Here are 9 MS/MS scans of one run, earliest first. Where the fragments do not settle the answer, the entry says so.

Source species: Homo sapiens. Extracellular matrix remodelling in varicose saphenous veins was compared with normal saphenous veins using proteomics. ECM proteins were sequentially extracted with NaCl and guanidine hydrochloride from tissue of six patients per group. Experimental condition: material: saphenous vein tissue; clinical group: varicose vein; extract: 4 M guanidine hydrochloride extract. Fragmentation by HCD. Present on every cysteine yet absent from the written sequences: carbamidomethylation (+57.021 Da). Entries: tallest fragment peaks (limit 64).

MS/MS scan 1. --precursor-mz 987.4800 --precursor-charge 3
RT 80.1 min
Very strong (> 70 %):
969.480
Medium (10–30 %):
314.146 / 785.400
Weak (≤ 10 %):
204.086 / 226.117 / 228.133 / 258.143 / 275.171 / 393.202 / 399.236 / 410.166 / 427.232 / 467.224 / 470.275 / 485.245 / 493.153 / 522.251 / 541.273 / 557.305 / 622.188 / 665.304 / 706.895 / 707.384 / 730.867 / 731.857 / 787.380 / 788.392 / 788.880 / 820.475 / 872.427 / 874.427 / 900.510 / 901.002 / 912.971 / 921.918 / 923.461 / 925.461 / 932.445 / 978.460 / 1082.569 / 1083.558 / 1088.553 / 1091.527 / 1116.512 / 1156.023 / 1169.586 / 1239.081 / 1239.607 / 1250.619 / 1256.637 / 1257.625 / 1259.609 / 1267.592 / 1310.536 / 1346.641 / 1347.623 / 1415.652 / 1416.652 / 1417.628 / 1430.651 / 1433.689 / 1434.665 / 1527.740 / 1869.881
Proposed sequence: AQNLGPASGHGTPASSPSSSSLPSPMSPTPR, firm
PTMs: none; Chemical formula: C123H198N38O45S; Bonds covered: 16 of 30
Annotated peaks:
| m/z | ion |
|---|---|
| 226.117 | internal GPA |
| 228.133 | internal NL |
| 314.146 | b3 |
| 393.202 | y7^2+ |
| 399.236 | a4 |
| 427.232 | b4 |
| 467.224 | b10^2+ |
| 470.275 | y4 |
| 485.245 | y9^2+ |
| 557.305 | y5 |
| 665.304 | b15-NH3^2+ |
| 785.400 | y7 |
| 872.427 | y8 |
| 969.480 | y9 |
| 1082.569 | y10 |
| 1091.527 | b12 |
| 1169.586 | y11 |
| 1239.081 | y26^2+ |
| 1239.607 | y12-NH3 |
| 1256.637 | y12 |
| 1259.609 | b14 |
| 1267.592 | y27^2+ |
| 1346.641 | b15 |
| 1415.652 | b16-H2O |
| 1416.652 | b16-NH3 |
| 1433.689 | b16 |
| 1527.740 | y15 |
| 1869.881 | y19 |

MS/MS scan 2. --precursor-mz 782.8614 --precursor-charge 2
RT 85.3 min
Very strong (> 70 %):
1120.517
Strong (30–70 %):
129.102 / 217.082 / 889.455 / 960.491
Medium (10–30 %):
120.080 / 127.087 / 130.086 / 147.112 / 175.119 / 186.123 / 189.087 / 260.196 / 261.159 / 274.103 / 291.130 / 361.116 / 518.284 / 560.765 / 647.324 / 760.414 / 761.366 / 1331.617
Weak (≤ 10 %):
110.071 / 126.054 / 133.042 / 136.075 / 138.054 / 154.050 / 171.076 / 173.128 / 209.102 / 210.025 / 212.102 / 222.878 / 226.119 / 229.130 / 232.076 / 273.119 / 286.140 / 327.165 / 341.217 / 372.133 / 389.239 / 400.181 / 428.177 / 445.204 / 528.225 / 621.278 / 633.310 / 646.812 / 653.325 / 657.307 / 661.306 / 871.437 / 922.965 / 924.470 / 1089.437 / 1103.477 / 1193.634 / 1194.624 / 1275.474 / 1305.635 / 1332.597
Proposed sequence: (carb)-SEGKCAELEEELK, good; else SEGK(carb)CAELEEELK, speculative
PTMs: carbamylation on the N-terminus; Chemical formula: C63H105N17O27S; Bonds covered: 10 of 12
Annotated peaks, assuming the first:
| m/z | ion |
|---|---|
| 129.102 | y1-H2O |
| 130.086 | y1-NH3 |
| 133.042 | imm. C(cam) |
| 147.112 | y1 |
| 186.123 | internal GK |
| 232.076 | internal CA |
| 260.196 | y2 |
| 361.116 | internal CAE |
| 389.239 | y3 |
| 428.177 | b4-NH3 |
| 445.204 | b4 |
| 518.284 | y4 |
| 560.765 | y9^2+ |
| 647.324 | y5 |
| 653.325 | y11^2+ |
| 760.414 | y6 |
| 871.437 | y7-H2O |
| 889.455 | y7 |
| 960.491 | y8 |
| 1103.477 | y9-NH3 |
| 1120.517 | y9 |
| 1305.635 | y11 |

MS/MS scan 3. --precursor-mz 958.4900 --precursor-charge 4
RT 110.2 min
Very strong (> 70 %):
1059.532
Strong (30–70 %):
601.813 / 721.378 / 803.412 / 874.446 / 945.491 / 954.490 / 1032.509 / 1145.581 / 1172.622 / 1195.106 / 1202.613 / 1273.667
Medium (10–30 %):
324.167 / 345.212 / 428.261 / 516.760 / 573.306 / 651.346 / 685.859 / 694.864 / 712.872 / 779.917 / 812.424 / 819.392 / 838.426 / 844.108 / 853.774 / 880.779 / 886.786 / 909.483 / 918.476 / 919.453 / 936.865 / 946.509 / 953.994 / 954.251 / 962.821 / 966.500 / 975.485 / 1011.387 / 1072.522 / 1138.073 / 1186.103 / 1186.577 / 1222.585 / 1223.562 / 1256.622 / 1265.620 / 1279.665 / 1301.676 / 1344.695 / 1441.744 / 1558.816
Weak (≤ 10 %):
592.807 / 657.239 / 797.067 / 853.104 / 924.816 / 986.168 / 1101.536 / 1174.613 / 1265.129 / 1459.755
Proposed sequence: TGLRPGTEYGIGVSAVKEDKESNPATINAATELDTPK via the M+1 peak, good
PTMs: none; Chemical formula: C164H269N45O60; Bonds covered: 21 of 36
Annotated peaks:
| m/z | ion |
|---|---|
| 345.212 | y3 |
| 428.261 | b4 |
| 516.760 | b10^2+ |
| 573.306 | b11^2+ |
| 592.807 | b12-H2O^2+ |
| 601.813 | b12^2+ |
| 651.346 | b13^2+ |
| 685.859 | b14-H2O^2+ |
| 694.864 | b14^2+ |
| 712.872 | y14-NH3^2+ |
| 721.378 | y14^2+ |
| 779.917 | b16^2+ |
| 797.067 | b23^3+ |
| 803.412 | y7 |
| 812.424 | b8 |
| 853.104 | b25^3+ |
| 874.446 | y8 |
| 886.786 | b26^3+ |
| 945.491 | y9 |
| 953.994 | precursor-NH3^4+ |
| 954.251 | precursor-NH3^4+ iso1 |
| 975.485 | b9 |
| 986.168 | b29^3+ |
| 1032.509 | b10 |
| 1059.532 | y10 |
| 1072.522 | y20^2+ |
| 1138.073 | b22^2+ |
| 1145.581 | b11 |
| 1172.622 | y11 |
| 1174.613 | a12 |
| 1186.103 | y22^2+ |
| 1186.577 | b23-NH3^2+ |
| 1195.106 | b23^2+ |
| 1202.613 | b12 |
| 1256.622 | y12-NH3 |
| 1265.129 | y24^2+ |
| 1265.620 | y24^2+ iso1 |
| 1273.667 | y12 |
| 1301.676 | b13 |
| 1344.695 | y13 |
| 1441.744 | y14 |
| 1459.755 | b15 |
| 1558.816 | b16 |

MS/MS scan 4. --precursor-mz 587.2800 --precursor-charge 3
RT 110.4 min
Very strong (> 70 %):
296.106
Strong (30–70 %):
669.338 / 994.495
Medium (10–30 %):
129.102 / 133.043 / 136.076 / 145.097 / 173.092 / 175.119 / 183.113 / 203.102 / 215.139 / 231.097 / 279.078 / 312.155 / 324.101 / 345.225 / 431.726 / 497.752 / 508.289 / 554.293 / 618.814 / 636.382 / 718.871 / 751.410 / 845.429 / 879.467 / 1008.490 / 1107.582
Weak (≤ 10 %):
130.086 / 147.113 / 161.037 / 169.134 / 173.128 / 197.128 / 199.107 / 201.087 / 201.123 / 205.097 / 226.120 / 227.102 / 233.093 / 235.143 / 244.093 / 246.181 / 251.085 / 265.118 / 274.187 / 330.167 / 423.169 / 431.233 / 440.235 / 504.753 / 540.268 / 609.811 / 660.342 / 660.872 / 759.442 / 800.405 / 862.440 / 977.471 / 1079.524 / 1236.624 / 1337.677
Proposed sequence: CYVTEIDQDKYAVR, firm
PTMs: only the fixed ones; Chemical formula: C76H118N20O26S; Bonds covered: 13 of 13
Annotated peaks:
| m/z | ion |
|---|---|
| 133.043 | a1 |
| 136.076 | imm. Y |
| 173.128 | internal VT-CO |
| 175.119 | y1 |
| 183.113 | internal VT-H2O |
| 201.123 | internal VT |
| 203.102 | internal TE-CO |
| 231.097 | internal TE |
| 244.093 | internal DQ |
| 274.187 | y2 |
| 296.106 | a2 |
| 312.155 | internal VTE-H2O |
| 324.101 | b2 |
| 330.167 | internal VTE |
| 345.225 | y3 |
| 423.169 | b3 |
| 431.233 | y7-H2O^2+ |
| 431.726 | y7-NH3^2+ |
| 440.235 | y7^2+ |
| 497.752 | y8^2+ |
| 508.289 | y4 |
| 554.293 | y9^2+ |
| 609.811 | y10-H2O^2+ |
| 618.814 | y10^2+ |
| 636.382 | y5 |
| 669.338 | y11^2+ |
| 718.871 | y12^2+ |
| 751.410 | y6 |
| 800.405 | y13^2+ |
| 862.440 | y7-NH3 |
| 879.467 | y7 |
| 977.471 | y8-NH3 |
| 994.495 | y8 |
| 1107.582 | y9 |
| 1236.624 | y10 |
| 1337.677 | y11 |

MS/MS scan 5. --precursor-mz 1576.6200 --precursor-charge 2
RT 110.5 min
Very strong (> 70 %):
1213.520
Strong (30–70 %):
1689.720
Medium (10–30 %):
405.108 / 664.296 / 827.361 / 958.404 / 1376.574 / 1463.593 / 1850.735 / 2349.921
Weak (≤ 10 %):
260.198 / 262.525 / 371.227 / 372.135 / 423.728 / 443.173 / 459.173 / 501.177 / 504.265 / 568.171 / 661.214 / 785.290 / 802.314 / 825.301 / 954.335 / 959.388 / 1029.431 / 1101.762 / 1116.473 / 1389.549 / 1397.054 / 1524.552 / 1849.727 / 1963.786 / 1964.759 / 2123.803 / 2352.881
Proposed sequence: GQSSPNCAPECNCPESYPSAMYCDELK via the M+1 peak, good
PTMs: only the fixed ones; Chemical formula: C127H191N35O49S5; Bonds covered: 15 of 26
Annotated peaks:
| m/z | ion |
|---|---|
| 260.198 | y2 |
| 371.227 | y3-H2O |
| 372.135 | internal PNC |
| 405.108 | internal CDE |
| 443.173 | internal PNCA |
| 501.177 | internal PECN |
| 504.265 | y4 |
| 568.171 | internal YCDE |
| 664.296 | y5 |
| 785.290 | b8-NH3 |
| 802.314 | b8 |
| 827.361 | y6 |
| 958.404 | y7 |
| 1029.431 | y8 |
| 1116.473 | y9 |
| 1213.520 | y10 |
| 1376.574 | y11 |
| 1463.593 | y12 |
| 1689.720 | y14 |
| 1849.727 | y15 |
| 1850.735 | y15 iso1 |
| 1963.786 | y16 |
| 2123.803 | y17 |
| 2349.921 | y19 |

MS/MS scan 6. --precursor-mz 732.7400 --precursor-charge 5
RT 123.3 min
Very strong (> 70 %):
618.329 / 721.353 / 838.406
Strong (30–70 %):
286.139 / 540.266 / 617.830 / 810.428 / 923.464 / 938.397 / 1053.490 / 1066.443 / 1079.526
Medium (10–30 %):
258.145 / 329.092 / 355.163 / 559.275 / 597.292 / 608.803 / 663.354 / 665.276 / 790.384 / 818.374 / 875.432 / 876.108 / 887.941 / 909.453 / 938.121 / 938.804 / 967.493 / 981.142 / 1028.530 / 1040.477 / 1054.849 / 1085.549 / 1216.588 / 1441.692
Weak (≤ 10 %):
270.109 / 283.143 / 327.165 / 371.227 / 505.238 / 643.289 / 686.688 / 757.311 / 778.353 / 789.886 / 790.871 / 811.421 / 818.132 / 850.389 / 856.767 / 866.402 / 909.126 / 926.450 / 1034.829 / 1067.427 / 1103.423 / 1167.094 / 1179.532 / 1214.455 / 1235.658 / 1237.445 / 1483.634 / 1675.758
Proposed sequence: GDLSQ(deam)GCESTGPHYNPLAVPHPQHPGDFGNFAVR, fair; else GDLSQGCESTGPHYNPLAVPHPQHPGDFGNFAVR via the M+1 peak, speculative; else GDLSQGCESTGPHYN(deam)PLAVPHPQHPGDFGNFAVR, speculative
Annotated peaks, assuming the first:
| m/z | ion |
|---|---|
| 258.145 | a3 |
| 270.109 | internal PGD |
| 286.139 | b3 |
| 355.163 | b4-H2O |
| 540.266 | y10^2+ |
| 559.275 | y15^3+ |
| 597.292 | internal PHPQH |
| 608.803 | y11^2+ |
| 663.354 | y6 |
| 721.353 | y13^2+ |
| 789.886 | y14^2+ |
| 790.384 | y14^2+ iso1 |
| 810.428 | y7 |
| 838.406 | y15^2+ |
| 875.432 | y24^3+ |
| 887.941 | y16^2+ |
| 909.126 | y25^3+ |
| 909.453 | y25^3+ iso1 |
| 923.464 | y17^2+ |
| 938.121 | y26^3+ |
| 981.142 | y27^3+ |
| 1028.530 | y19^2+ |
| 1053.490 | y29^3+ |
| 1079.526 | y10 |
| 1085.549 | y20^2+ |
| 1167.094 | y21^2+ |
| 1216.588 | y11 |
| 1441.692 | y13 |

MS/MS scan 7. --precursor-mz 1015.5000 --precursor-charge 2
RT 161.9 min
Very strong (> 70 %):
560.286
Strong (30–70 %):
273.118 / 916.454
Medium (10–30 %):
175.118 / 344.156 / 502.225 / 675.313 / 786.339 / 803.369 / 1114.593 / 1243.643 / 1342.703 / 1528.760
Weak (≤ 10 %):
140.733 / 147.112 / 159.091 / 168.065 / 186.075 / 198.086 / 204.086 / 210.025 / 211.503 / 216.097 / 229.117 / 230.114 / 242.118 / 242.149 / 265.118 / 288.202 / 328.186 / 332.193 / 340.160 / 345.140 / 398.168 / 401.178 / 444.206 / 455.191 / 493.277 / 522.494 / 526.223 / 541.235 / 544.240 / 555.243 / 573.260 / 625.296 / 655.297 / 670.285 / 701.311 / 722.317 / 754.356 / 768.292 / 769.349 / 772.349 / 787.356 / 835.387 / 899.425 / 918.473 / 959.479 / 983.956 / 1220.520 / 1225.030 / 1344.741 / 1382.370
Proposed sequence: (carb)-TAGAGTGEVEVVIQDPMGQK, firm
PTMs: carbamylation on the N-terminus; Chemical formula: C84H140N24O32S; Bonds covered: 14 of 19
Annotated peaks:
| m/z | ion |
|---|---|
| 147.112 | y1 |
| 198.086 | b2-H2O |
| 216.097 | b2 |
| 229.117 | internal EV |
| 230.114 | internal AGT |
| 242.149 | internal IQ |
| 273.118 | b3 |
| 328.186 | internal VEV |
| 332.193 | y3 |
| 344.156 | b4 |
| 345.140 | internal GTGE |
| 401.178 | b5 |
| 502.225 | b6 |
| 541.235 | b7-H2O |
| 560.286 | y5 |
| 670.285 | b8-H2O |
| 675.313 | y6 |
| 769.349 | b9-H2O |
| 786.339 | y7-NH3 |
| 787.356 | b9 |
| 803.369 | y7 |
| 899.425 | y8-NH3 |
| 916.454 | y8 |
| 1114.593 | y10 |
| 1243.643 | y11 |
| 1342.703 | y12 |
| 1528.760 | y14 |

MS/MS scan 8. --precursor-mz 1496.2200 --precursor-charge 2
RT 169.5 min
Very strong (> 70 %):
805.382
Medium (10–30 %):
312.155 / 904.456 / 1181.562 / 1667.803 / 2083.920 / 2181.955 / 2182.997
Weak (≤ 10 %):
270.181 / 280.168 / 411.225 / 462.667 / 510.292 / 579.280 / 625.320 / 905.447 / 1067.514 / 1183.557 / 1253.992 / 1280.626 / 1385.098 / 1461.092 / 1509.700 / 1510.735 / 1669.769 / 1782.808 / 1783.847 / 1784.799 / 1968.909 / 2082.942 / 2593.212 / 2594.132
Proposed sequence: GLVEPVDVVDN(deam)ADGTQTVNYVPSREGPY, good
PTMs: deamidation on N11; Chemical formula: C130H199N33O48; Bonds covered: 12 of 27
Annotated peaks:
| m/z | ion |
|---|---|
| 270.181 | b3 |
| 312.155 | internal PVD |
| 411.225 | internal PVDV |
| 510.292 | internal PVDVV |
| 625.320 | internal PVDVVD |
| 805.382 | y7 |
| 904.456 | y8 |
| 1067.514 | y9 |
| 1181.562 | y10 |
| 1280.626 | y11 |
| 1667.803 | y15 |
| 1782.808 | y16 |
| 1968.909 | y18 |
| 2083.920 | y19 |
| 2182.997 | y20 |
| 2593.212 | y24 |

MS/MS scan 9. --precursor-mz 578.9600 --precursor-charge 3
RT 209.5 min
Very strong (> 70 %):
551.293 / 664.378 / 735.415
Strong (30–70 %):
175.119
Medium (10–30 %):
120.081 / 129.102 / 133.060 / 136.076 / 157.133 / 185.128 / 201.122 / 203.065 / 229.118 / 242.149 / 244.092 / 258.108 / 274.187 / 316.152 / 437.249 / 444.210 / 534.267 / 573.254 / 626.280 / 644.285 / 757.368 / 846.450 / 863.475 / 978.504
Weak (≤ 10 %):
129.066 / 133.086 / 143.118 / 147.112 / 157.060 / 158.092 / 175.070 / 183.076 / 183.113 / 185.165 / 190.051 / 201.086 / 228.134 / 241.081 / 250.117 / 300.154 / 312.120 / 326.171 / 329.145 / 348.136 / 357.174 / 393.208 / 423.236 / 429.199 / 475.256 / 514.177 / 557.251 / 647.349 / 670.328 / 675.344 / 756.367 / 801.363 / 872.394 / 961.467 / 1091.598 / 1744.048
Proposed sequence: SDLQEALDQALNYVR, firm
PTMs: none; Chemical formula: C74H119N21O27; Bonds covered: 13 of 14
Annotated peaks:
| m/z | ion |
|---|---|
| 136.076 | imm. Y |
| 157.133 | internal AL-CO |
| 158.092 | y1-NH3 |
| 175.070 | a2 |
| 175.119 | y1 |
| 183.076 | internal EA-H2O |
| 185.128 | internal AL |
| 201.086 | internal EA |
| 201.122 | internal DL-CO |
| 203.065 | b2 |
| 228.134 | internal LN |
| 229.118 | internal DL |
| 242.149 | internal LQ |
| 244.092 | internal DQ |
| 258.108 | internal QE |
| 274.187 | y2 |
| 300.154 | internal ALD |
| 316.152 | b3 |
| 329.145 | internal QEA |
| 357.174 | internal DLQ |
| 429.199 | internal EALD |
| 437.249 | y3 |
| 444.210 | b4 |
| 534.267 | y4-NH3 |
| 551.293 | y4 |
| 573.254 | b5 |
| 626.280 | b6-H2O |
| 644.285 | b6 |
| 647.349 | y5-NH3 |
| 664.378 | y5 |
| 735.415 | y6 |
| 757.368 | b7 |
| 846.450 | y7-NH3 |
| 863.475 | y7 |
| 872.394 | b8 |
| 961.467 | y8-NH3 |
| 978.504 | y8 |
| 1091.598 | y9 |